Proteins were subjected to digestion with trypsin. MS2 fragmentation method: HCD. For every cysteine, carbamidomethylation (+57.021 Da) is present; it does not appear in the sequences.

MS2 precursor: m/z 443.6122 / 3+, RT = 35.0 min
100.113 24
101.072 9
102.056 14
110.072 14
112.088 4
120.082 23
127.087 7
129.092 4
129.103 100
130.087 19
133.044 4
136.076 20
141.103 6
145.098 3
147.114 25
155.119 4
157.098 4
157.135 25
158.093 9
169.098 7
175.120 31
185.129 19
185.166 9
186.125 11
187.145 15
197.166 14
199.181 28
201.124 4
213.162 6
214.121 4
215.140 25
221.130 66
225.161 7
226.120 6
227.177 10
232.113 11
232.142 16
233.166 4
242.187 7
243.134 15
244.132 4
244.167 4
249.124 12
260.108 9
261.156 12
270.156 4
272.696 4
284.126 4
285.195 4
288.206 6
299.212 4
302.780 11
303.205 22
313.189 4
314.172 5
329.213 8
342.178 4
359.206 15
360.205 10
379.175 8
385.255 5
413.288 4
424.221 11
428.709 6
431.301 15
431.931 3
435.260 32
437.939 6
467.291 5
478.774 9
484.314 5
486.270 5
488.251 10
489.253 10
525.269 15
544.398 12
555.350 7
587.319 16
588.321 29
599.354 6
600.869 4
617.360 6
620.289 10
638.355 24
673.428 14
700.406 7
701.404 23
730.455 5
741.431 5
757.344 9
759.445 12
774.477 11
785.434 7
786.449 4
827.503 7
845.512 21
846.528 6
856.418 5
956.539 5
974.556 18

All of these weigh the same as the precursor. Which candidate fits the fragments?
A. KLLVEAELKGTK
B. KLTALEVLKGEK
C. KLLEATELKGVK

Candidate C.

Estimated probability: 0.99
Annotated peaks:
m/z 102.056: imm(E)
m/z 129.103: y1-H2O
m/z 130.087: y1-NH3
m/z 147.114: y1
m/z 225.161: b2-NH3
m/z 242.187: b2
m/z 272.696: y5 2+
m/z 285.195: y3-H2O
m/z 303.205: y3
m/z 413.288: y4-H2O
m/z 431.301: y4
m/z 437.939: precursor-NH3 3+
m/z 467.291: b4-NH3
m/z 478.774: y9-H2O 2+
m/z 484.314: b4
m/z 555.350: b5
m/z 600.869: y11 2+
m/z 673.428: y6
m/z 774.477: y7
m/z 785.434: b7
m/z 827.503: y8-H2O
m/z 845.512: y8
m/z 956.539: y9-H2O
m/z 974.556: y9
Probably mixed in: ALIVEPSR/2 at m/z 442.77, with y1 175.120, b2 185.129, y3 359.206, y4 488.251, y5 587.319, y6 700.406